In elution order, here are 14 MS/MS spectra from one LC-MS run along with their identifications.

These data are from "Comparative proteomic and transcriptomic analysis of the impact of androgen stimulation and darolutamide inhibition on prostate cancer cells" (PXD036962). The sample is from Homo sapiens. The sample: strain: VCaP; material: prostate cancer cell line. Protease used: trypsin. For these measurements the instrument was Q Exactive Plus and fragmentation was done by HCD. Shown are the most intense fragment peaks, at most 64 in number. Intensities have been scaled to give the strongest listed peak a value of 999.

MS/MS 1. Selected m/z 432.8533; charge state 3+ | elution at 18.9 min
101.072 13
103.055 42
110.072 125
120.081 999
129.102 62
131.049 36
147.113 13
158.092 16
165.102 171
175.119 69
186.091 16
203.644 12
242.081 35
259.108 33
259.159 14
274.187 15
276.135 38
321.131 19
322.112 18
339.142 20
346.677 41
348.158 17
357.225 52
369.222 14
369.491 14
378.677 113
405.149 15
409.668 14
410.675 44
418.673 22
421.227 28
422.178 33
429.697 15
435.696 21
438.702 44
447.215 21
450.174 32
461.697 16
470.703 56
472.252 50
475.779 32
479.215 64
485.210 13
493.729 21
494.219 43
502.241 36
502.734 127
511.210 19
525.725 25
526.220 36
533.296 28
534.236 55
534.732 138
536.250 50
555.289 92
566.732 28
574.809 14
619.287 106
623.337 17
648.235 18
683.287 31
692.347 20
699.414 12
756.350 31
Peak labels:
- y1 +R, 175.12
- y2 +V, 274.19
- y3 +M(ox), 421.23
- y4 +D, 536.25
- y5 +M(ox), 683.29
- y6^2 +H, 410.68
- y8^2 +SN, 511.21
- b2 +FQ, 276.14
- y1-NH3, 158.09
- y3-CH4SO, 357.23
- y4-CH4SO, 472.25
- y5-CH4SO, 619.29
- y6-CH4SO, 756.35
- y6-CH4SO^2, 378.68
- y8-CH4SO^2, 479.22
- y9-NH3^2, 566.73
- b2-NH3, 259.11
- internal-SNH-H2O, 321.13
- internal-SNH, 339.14
- imm(Q), 101.07
- imm(H), 110.07
- imm(F), 120.08
Candidate: FQSNHM(ox)DM(ox)VR, probability 0.99
Monoisotopic mass: 1295.5387 Da; Order not fixed by the main ion series: F1-Q2, S3-N4

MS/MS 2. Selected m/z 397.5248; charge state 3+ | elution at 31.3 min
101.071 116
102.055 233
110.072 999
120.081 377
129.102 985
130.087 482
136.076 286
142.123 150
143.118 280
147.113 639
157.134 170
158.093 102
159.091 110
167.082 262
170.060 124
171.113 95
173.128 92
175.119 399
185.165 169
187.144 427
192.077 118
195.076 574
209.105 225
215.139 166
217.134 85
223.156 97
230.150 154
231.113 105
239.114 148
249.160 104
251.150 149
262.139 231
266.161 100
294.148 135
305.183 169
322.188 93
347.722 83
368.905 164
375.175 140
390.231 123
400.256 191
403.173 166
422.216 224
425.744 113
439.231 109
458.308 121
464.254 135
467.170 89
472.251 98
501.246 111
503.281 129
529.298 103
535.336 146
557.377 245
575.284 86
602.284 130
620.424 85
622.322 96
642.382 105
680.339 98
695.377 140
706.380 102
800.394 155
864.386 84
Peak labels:
- y1 +K, 147.11
- y2 +M(ox), 294.15
- y4 +GL, 464.25
- y6 +LE, 706.38
- y1-H2O, 129.10
- y1-NH3, 130.09
- y2-CH4SO, 230.15
- y4-CH4SO, 400.26
- y5-CH4SO, 529.30
- y5-H2O, 575.28
- y6-CH4SO, 642.38
- b4-H2O, 467.17
- a1, 102.06
- internal-AHL, 322.19
- imm(H), 110.07
Candidate: EM(ox)AHLEGLM(ox)K, probability 0.99
Monoisotopic mass: 1189.5471 Da; Order not fixed by the main ion series: E1-H4, L5-E6, G7-L8

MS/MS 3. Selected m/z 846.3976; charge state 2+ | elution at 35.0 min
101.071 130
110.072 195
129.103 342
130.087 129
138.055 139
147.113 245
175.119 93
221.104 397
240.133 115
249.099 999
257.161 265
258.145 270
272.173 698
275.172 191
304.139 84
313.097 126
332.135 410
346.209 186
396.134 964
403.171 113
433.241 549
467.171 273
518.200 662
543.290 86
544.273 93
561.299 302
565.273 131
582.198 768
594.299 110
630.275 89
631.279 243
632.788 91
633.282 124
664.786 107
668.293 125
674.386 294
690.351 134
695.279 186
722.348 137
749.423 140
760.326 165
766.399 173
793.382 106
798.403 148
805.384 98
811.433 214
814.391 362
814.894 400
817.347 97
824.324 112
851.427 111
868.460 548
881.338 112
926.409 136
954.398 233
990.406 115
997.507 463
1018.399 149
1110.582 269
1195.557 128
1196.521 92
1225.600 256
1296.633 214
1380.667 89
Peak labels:
- y1 +K, 147.11
- y2 +Q, 275.17
- y3 +A, 346.21
- y4 +S, 433.24
- y5 +Q, 561.30
- y6 +L, 674.39
- y7 +H, 811.43
- y8 +G, 868.46
- y9 +E, 997.51
- y10 +L, 1110.58
- y11 +D, 1225.60
- y12 +A, 1296.63
- y13^2 +M(ox), 722.35
- b2 +(pyro)-QH, 249.10
- b3 +M(ox), 396.13
- b4 +A, 467.17
- b5 +D, 582.20
- b6 +L, 695.28
- b7 +E, 824.32
- b8 +G, 881.34
- b9 +H, 1018.40
- b11^2 +LQ, 630.28
- y1-H2O, 129.10
- y1-NH3, 130.09
- y2-H2O, 257.16
- y2-NH3, 258.15
- y5-H2O, 543.29
- y5-NH3, 544.27
- y8-NH3, 851.43
- y13-CH4SO^2, 690.35
- b3-CH4SO, 332.14
- b4-CH4SO, 403.17
- b5-CH4SO, 518.20
- b6-CH4SO, 631.28
- b7-CH4SO, 760.33
- b8-CH4SO, 817.35
- b12-H2O^2, 664.79
- a2, 221.10
- a9, 990.41
- precursor-CH4SO^2, 814.39
- imm(Q), 101.07
- imm(H), 110.07
- precursor-CH4SO^2 13C, 814.89
Candidate: (pyro)-QHM(ox)ADLEGHLQSAQK, probability 0.99
Monoisotopic mass: 1690.7733 Da; Order not fixed by the main ion series: Q1-H2

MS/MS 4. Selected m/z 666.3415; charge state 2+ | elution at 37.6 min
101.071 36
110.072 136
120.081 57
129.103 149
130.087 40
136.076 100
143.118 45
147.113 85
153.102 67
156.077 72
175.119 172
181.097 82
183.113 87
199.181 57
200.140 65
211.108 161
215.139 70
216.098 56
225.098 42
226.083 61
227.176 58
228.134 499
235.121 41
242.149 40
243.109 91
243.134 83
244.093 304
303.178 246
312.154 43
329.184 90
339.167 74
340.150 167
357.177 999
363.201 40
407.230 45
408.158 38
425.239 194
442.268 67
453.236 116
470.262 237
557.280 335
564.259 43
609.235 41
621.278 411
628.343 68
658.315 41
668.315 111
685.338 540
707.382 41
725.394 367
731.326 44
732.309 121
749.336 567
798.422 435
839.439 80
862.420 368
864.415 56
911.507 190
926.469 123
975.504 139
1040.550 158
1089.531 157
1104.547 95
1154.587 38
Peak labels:
- y1 +R, 175.12
- y2 +Q, 303.18
- y4 +NM(ox), 564.26
- y5 +G, 621.28
- y6 +Q, 749.34
- y7 +I, 862.42
- y8 +L, 975.50
- y9 +E, 1104.55
- b2 +IN, 228.13
- b3 +E, 357.18
- b4 +L, 470.26
- y5-CH4SO, 557.28
- y6-CH4SO, 685.34
- y6-NH3, 732.31
- y7-CH4SO, 798.42
- y8-CH4SO, 911.51
- y9-CH4SO, 1040.55
- y10-CH4SO, 1154.59
- b2-NH3, 211.11
- b3-H2O, 339.17
- b3-NH3, 340.15
- b4-NH3, 453.24
- a2, 200.14
- a3, 329.18
- a4, 442.27
- internal-LI-CO, 199.18
- internal-EL-CO, 215.14
- internal-NE-CO, 216.10
- internal-NE-H2O, 226.08
- internal-LI, 227.18
- internal-IQ, 242.15
- internal-EL, 243.13
- internal-NE, 244.09
- imm(Q), 101.07
Candidate: INELIQGNM(ox)QR, probability 0.99
Monoisotopic mass: 1330.6663 Da; Order not fixed by the main ion series: I1-N2, N8-M9

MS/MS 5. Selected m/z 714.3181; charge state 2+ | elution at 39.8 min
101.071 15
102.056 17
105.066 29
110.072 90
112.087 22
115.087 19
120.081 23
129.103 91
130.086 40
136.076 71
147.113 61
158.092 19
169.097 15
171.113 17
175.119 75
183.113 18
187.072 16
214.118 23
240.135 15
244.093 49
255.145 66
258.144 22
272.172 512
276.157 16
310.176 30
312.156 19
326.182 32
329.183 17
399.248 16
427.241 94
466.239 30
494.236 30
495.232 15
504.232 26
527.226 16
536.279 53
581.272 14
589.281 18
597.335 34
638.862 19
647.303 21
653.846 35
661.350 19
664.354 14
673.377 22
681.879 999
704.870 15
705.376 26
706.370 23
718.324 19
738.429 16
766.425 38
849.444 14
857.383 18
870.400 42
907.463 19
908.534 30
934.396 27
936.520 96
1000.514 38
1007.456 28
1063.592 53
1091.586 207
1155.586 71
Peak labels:
- y1 +K, 147.11
- y2 +Y, 310.18
- y5 +FM(ox)N, 718.32
- y7 +SE, 934.40
- b2 +AD, 187.07
- b3 +G, 244.09
- b5 +LH, 494.24
- b6 +S, 581.27
- b8 +EF, 857.38
- y1-H2O, 129.10
- y1-NH3, 130.09
- y7-CH4SO, 870.40
- y8-CH4SO, 1007.46
- y8-H2O^2, 527.23
- a5, 466.24
- imm(E), 102.06
- imm(H), 110.07
- imm(F), 120.08
- imm(Y), 136.08
Candidate: ADGLHSEFM(ox)NYK, probability 0.90
Monoisotopic mass: 1426.6187 Da; Order not fixed by the main ion series: A1-D2, L4-H5, M9-N10

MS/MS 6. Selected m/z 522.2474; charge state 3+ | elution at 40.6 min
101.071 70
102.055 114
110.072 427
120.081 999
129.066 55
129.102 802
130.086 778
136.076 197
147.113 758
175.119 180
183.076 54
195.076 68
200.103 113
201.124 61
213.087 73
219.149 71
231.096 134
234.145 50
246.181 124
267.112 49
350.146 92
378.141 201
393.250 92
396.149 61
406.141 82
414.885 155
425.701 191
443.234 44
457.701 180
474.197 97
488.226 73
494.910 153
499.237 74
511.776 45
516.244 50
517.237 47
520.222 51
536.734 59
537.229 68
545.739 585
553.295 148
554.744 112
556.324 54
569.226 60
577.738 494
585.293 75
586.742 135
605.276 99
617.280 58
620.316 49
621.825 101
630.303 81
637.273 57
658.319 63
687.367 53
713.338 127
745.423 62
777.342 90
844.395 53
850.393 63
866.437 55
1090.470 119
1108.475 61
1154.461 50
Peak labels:
- y1 +K, 147.11
- y2 +V, 246.18
- y3 +F, 393.25
- y7, 866.44
- y8^2 +R, 511.78
- y9^2 +M(ox), 585.29
- b3 +EEH, 396.15
- b5^2 +M(ox)R, 350.15
- b9^2, 586.74
- y1-H2O, 129.10
- y1-NH3, 130.09
- y9-CH4SO^2, 553.30
- b3-H2O, 378.14
- b8-H2O^2, 520.22
- b9-CH4SO, 1108.48
- b9-H2O, 1154.46
- b9-H2O^2, 577.74
- a1, 102.06
- a2, 231.10
- precursor-H2O^3, 516.24
- internal-PFND, 474.20
- imm(H), 110.07
- imm(F), 120.08
Candidate: EEHM(ox)RPFNDFVK, probability 0.99
Monoisotopic mass: 1563.7140 Da; Order not fixed by the main ion series: E1-H3, P6-D9

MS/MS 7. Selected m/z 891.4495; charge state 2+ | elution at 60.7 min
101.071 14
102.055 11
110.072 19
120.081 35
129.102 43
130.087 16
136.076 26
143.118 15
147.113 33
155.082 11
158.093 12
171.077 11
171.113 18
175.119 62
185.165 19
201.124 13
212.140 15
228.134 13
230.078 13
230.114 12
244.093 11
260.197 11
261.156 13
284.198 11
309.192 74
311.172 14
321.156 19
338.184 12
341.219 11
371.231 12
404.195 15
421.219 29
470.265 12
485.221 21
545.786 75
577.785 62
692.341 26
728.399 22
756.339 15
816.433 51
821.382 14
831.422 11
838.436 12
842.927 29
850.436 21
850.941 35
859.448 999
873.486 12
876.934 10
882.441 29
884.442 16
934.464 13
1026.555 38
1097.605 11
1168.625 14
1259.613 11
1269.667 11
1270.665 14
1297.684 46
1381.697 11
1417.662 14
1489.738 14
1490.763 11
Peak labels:
- y1 +R, 175.12
- y2 +Y, 338.18
- y3 +M(ox), 485.22
- y6 +AAE, 756.34
- y9^2 +RLE, 577.79
- b2 +GI, 171.11
- b3 +I, 284.20
- b4 +S, 371.23
- b10, 1026.56
- b11 +A, 1097.61
- b12 +A, 1168.63
- b13 +E, 1297.68
- y1-NH3, 158.09
- y2-NH3, 321.16
- y3-CH4SO, 421.22
- y6-CH4SO, 692.34
- y7-CH4SO, 821.38
- y8-CH4SO, 934.46
- y9-CH4SO^2, 545.79
- a2, 143.12
- precursor-CH4SO^2, 859.45
- precursor-H2O^2, 882.44
- imm(E), 102.06
- imm(Y), 136.08
Candidate: GIISAADRLEAAEM(ox)YR, probability 0.99
Monoisotopic mass: 1780.8778 Da; Order not fixed by the main ion series: G1-I2, A5-D7, R8-E10

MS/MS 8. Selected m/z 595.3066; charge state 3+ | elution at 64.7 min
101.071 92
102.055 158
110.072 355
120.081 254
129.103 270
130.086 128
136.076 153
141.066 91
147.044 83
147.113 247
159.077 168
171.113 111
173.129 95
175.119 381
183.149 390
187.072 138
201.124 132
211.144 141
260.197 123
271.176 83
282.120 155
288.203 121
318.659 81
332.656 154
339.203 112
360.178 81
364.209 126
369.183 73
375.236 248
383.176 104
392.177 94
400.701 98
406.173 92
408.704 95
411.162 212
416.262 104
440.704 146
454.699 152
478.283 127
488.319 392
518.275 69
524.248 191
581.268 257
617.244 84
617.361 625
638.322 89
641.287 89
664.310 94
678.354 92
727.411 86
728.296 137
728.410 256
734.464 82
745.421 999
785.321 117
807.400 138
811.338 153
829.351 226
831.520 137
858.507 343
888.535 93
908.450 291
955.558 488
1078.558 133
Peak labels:
- y1 +R, 175.12
- y2 +L, 288.20
- y3 +S, 375.24
- y4 +L, 488.32
- y5 +E, 617.36
- y6 +Q, 745.42
- y7 +L, 858.51
- y8 +P, 955.56
- y8^2, 478.28
- b3 +SGH, 282.12
- b4 +E, 411.16
- b5 +L, 524.25
- b6 +G, 581.27
- b8 +M(ox)T, 829.35
- y2-NH3, 271.18
- y6-H2O, 727.41
- y6-H2O^2, 364.21
- b7-CH4SO, 664.31
- b8-H2O, 811.34
- b8-H2O^2, 406.17
- b9-H2O^2, 454.70
- internal-LG, 171.11
- internal-LS-CO, 173.13
- internal-PL-CO, 183.15
- internal-LS, 201.12
- internal-PL, 211.14
- internal-PLQ, 339.20
- imm(Q), 101.07
- imm(E), 102.06
- imm(H), 110.07
Candidate: SGHELGM(ox)TPLQELSLR, probability 0.99
Monoisotopic mass: 1782.8934 Da; Order not fixed by the main ion series: S1-H3, M7-T8

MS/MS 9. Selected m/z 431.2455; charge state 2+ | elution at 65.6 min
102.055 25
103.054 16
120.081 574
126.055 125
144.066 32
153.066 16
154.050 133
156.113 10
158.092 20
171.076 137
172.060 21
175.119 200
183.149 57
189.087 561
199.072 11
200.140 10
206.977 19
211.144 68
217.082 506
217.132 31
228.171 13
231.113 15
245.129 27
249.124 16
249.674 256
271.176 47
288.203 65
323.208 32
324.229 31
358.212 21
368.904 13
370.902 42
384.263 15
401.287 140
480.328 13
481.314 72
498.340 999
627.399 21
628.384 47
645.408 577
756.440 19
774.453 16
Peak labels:
- y1 +R, 175.12
- y2 +L, 288.20
- y3 +L, 401.29
- y4 +P, 498.34
- y4^2, 249.67
- y5 +F, 645.41
- y5^2, 323.21
- y6 +E, 774.45
- b2 +SE, 217.08
- y1-NH3, 158.09
- y2-NH3, 271.18
- y3-NH3, 384.26
- y4-H2O, 480.33
- y4-NH3, 481.31
- y5-NH3, 628.38
- y6-H2O, 756.44
- b2-H2O, 199.07
- a2, 189.09
- internal-PL-CO, 183.15
- internal-PL, 211.14
- internal-FP-CO, 217.13
- internal-FP, 245.13
- internal-PLL, 324.23
- internal-FPL, 358.21
- imm(E), 102.06
- imm(F), 120.08
Candidate: SEFPLLR, probability 0.99
Monoisotopic mass: 860.4756 Da; Order not fixed by the main ion series: none

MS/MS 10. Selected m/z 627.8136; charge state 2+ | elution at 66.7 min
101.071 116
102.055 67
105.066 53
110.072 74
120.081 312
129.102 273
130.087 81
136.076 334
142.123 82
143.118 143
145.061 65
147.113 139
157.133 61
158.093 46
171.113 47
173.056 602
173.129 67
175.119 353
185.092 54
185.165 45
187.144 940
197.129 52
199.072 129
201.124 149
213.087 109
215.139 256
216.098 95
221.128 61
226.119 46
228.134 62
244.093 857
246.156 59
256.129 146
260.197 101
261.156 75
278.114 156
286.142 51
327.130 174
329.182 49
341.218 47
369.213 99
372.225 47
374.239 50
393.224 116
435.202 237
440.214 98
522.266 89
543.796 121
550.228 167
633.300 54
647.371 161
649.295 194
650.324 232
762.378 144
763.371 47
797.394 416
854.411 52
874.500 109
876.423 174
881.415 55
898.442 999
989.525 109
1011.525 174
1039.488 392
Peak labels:
- y1 +R, 175.12
- y2 +A, 246.16
- y3 +F, 393.22
- y4 +E, 522.27
- y5 +Q, 650.32
- y6 +F, 797.39
- y7 +T, 898.44
- y8 +I, 1011.53
- b2 +DG, 173.06
- b3 +A, 244.09
- y1-NH3, 158.09
- y5-NH3, 633.30
- y7-NH3, 881.42
- b5-H2O, 440.21
- a2, 145.06
- a3, 216.10
- internal-IT-CO, 187.14
- internal-IT-H2O, 197.13
- internal-IT, 215.14
- imm(Q), 101.07
- imm(E), 102.06
- imm(F), 120.08
Candidate: DGAITFQEFAR, probability 0.99
Monoisotopic mass: 1253.6041 Da; Order not fixed by the main ion series: D1-G2

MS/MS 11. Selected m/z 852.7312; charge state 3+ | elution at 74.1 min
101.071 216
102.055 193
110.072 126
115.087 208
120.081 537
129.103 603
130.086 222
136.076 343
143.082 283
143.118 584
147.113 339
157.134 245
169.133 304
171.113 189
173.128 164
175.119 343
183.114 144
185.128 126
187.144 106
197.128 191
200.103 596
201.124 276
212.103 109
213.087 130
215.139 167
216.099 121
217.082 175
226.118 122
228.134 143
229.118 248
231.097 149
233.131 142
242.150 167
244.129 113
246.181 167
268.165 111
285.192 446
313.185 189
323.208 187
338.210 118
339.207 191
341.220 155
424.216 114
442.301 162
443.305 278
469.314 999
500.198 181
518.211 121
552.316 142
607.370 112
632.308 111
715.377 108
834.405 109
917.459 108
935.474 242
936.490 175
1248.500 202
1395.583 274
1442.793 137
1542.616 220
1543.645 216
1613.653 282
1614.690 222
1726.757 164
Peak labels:
- y1 +K, 147.11
- y3 +NY, 424.22
- y4 +K, 552.32
- y5 +Y, 715.38
- y9, 1248.50
- y10 +F, 1395.58
- b2 +AA, 143.08
- b3 +G, 200.10
- b4 +I, 313.19
- b16, 1726.76
- y1-H2O, 129.10
- y1-NH3, 130.09
- a2, 115.09
- a4, 285.19
- internal-AGI, 242.15
- imm(E), 102.06
- imm(F), 120.08
- imm(Y), 136.08
Candidate: AAGIASETEIAFFC(cam)EEDYKNYK, probability 0.90
Monoisotopic mass: 2555.1526 Da; Order not fixed by the main ion series: A5-F12, C14-E16, N20-Y21

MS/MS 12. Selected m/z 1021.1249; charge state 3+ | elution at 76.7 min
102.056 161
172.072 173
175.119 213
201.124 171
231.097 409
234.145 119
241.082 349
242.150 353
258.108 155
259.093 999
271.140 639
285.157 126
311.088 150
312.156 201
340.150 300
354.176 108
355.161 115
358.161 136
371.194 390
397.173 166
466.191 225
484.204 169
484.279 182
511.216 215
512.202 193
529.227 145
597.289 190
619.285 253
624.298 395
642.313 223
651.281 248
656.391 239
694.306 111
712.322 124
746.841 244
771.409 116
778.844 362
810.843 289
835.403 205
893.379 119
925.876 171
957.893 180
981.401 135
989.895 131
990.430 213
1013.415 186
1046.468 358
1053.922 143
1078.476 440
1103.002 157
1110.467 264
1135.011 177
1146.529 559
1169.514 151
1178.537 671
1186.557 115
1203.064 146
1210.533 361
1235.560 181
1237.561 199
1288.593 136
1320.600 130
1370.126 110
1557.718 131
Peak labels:
- y1 +R, 175.12
- y6, 835.40
- y10^2, 651.28
- y13^2 +FGD, 810.84
- y16^2 +END, 989.90
- y17^2 +Q, 1053.92
- y18^2 +L, 1110.47
- y20^2 +SI, 1210.53
- b2 +EE, 259.09
- b3 +V, 358.16
- b5 +GN, 529.23
- b6 +I, 642.31
- y6-CH4SO, 771.41
- y10-CH4SO, 1237.56
- y10-CH4SO^2, 619.29
- y13-CH4SO^2, 778.84
- y16-NH3^2, 981.40
- y18-CH4SO^2, 1078.48
- y20-CH4SO^2, 1178.54
- b2-H2O, 241.08
- b3-H2O, 340.15
- b4-H2O, 397.17
- b5-H2O, 511.22
- b5-NH3, 512.20
- b6-H2O, 624.30
- b7-NH3, 712.32
- a1, 102.06
- a2, 231.10
- internal-VGN, 271.14
- internal-GNI, 285.16
- internal-LQE, 371.19
- internal-ILQE, 484.28
Candidate: EEVGNISILQENDFGDFGM(ox)DDREIM(ox)R, probability 0.90
Monoisotopic mass: 3060.3441 Da; Order not fixed by the main ion series: G4-N5, S7-I8, E11-D13, F14-D16, F17-D20, D21-M25

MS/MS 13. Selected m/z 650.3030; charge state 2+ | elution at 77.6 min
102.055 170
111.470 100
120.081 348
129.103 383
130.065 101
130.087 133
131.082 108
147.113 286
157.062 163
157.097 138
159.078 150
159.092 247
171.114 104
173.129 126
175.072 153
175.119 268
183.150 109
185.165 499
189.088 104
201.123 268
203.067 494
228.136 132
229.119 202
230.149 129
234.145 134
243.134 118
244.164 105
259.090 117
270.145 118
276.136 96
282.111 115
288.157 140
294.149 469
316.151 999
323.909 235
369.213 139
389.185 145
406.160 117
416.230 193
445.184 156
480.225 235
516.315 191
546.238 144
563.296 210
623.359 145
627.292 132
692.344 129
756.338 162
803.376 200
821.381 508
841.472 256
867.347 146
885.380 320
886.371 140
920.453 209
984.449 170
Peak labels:
- y1 +K, 147.11
- y2 +M(ox), 294.15
- y3 +W, 480.23
- y4 +F, 627.29
- y5 +E, 756.34
- y6 +E, 885.38
- y7 +V, 984.45
- b2 +SD, 203.07
- b3 +L, 316.15
- y1-H2O, 129.10
- y1-NH3, 130.09
- y2-CH4SO, 230.15
- y2-H2O, 276.14
- y3-CH4SO, 416.23
- y4-CH4SO, 563.30
- y5-CH4SO, 692.34
- y6-CH4SO, 821.38
- y7-CH4SO, 920.45
- a2, 175.07
- a3, 288.16
- internal-EEF, 406.16
- imm(E), 102.06
- imm(F), 120.08
- imm(W), 159.09
Candidate: SDLVEEFWM(ox)K, probability 0.99
Monoisotopic mass: 1298.5853 Da; Order not fixed by the main ion series: S1-D2

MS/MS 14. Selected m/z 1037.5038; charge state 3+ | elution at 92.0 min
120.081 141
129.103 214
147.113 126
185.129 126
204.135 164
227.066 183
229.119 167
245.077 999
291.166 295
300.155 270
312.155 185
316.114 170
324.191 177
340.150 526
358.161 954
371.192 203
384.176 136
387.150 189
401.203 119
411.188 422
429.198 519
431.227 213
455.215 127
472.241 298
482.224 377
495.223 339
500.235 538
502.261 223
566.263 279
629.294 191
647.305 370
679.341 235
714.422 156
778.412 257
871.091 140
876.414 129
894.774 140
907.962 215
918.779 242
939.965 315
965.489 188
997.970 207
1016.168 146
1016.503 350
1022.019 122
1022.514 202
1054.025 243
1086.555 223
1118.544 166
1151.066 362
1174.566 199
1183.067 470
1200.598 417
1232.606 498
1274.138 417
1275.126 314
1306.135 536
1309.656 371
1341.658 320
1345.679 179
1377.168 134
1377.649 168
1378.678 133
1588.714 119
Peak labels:
- y1 +K, 147.11
- y2 +G, 204.14
- y3 +S, 291.17
- y5 +GM(ox), 495.22
- y6 +A, 566.26
- y7 +L, 679.34
- y8 +V, 778.41
- y17^2, 939.97
- y19^2 +LD, 1054.03
- y20^2 +E, 1118.54
- y21^2 +E, 1183.07
- y22^2 +V, 1232.61
- y23^2 +F, 1306.14
- y24^2 +A, 1341.66
- y25^2 +A, 1377.17
- b2 +ED, 245.08
- b3 +L, 358.16
- b4 +A, 429.20
- b5 +A, 500.24
- b6 +F, 647.31
- y1-H2O, 129.10
- y5-CH4SO, 431.23
- y6-CH4SO, 502.26
- y9-NH3, 876.41
- y17-CH4SO^2, 907.96
- y19-CH4SO^2, 1022.02
- y21-CH4SO^2, 1151.07
- y22-CH4SO^2, 1200.60
- y23-CH4SO^2, 1274.14
- y24-CH4SO^2, 1309.66
- b2-H2O, 227.07
- b3-H2O, 340.15
- b4-H2O, 411.19
- b5-H2O, 482.22
- b6-H2O, 629.29
- a4, 401.20
- a5, 472.24
- precursor-CH4SO^3, 1016.17
- internal-LA, 185.13
- internal-DL, 229.12
- internal-DLA, 300.16
- internal-DLAA, 371.19
- imm(F), 120.08
- precursor-CH4SO^3 13C, 1016.50
- y19-CH4SO^2 13C, 1022.51
Candidate: EDLAAFVEELDKVESQEREDVLAGM(ox)SGK, probability 0.99
Monoisotopic mass: 3109.4761 Da; Order not fixed by the main ion series: E1-D2, L10-D11, K12-D20, G24-M25